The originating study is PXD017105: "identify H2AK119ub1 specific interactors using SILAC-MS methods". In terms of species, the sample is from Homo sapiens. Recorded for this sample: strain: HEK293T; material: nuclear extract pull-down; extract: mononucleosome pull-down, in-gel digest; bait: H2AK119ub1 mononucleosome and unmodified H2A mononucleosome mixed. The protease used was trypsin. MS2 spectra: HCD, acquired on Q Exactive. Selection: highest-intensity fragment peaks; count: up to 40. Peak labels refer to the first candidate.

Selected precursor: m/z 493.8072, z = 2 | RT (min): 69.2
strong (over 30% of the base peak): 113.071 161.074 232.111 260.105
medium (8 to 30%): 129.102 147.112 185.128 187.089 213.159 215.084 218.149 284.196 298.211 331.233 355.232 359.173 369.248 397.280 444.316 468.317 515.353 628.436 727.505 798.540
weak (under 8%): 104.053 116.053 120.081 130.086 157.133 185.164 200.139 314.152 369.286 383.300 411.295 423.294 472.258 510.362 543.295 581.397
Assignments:
ion	m/z
y(1)	147.112
y(2)	218.149
y(3)	331.233
y(4)	444.316
y(5)	515.353
y(6)	628.436
y(7)	727.505
y(8)	798.540
b(2)	260.105
b(3)	359.173
b(4)	472.258
b(5)	543.295
y(1)-H2O	129.102
y(1)-NH3	130.086
y(2)-H2O	200.139
a(1)	161.074
a(2)	232.111
int. LA-CO	157.133
int. LA	185.128
int. VL-CO	185.164
int. VL	213.159
int. AVL	284.196
int. LAL	298.211
int. AVLA	355.232
int. ALLA	369.248
int. VLAL	397.280
int. LALL	411.295
M immonium	104.053
Top candidate: (cam)-MAVLALLAK
Probability: 0.75
Lower-ranked matches: M(cam)AVLALLAK, 0.15
Protein match: DNA-dependent protein kinase catalytic subunit (PRKDC, P78527) | Location: 1643-1651 | Species: Homo sapiens | Precursor neutral mass: 985.600 Da